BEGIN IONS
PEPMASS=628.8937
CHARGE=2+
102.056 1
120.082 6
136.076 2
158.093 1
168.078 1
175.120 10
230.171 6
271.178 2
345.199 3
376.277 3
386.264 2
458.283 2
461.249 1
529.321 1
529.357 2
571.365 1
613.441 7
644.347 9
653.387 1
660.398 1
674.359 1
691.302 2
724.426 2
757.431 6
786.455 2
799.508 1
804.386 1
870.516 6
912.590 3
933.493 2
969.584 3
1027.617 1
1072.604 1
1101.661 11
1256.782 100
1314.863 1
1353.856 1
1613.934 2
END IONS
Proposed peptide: (+229.16)-DLADLIVLR
P(correct): 0.99
Other candidates: nothing close
Molecular formula: C54[13C]4H102N13[15N]O16
Mass error: +2.0 ppm
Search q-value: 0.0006
Protein match: Geranyl transferase (ispA, Q0K859)
Precursor neutral mass: 1255.773 Da
Order not shown by the fragments: none
Peak identities: [(158.093, "y1-NH3"), (175.120, "y1"), (230.171, "whole tag"), (271.178, "y2-NH3"), (345.199, "b1"), (458.283, "b2"), (529.321, "b3"), (613.441, "y5"), (644.347, "b4"), (757.431, "b5"), (799.508, "y7"), (870.516, "b6"), (912.590, "y8"), (969.584, "b7"), (1256.782, "precursor")]

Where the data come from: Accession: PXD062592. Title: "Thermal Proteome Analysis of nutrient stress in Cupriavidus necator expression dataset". Sample from Cupriavidus necator H16. Experimental condition: strain: H16; material: cells. The protease used was trypsin. Source instrument: Q Exactive. Charge deconvolution was applied to those fragments whose charge was readable.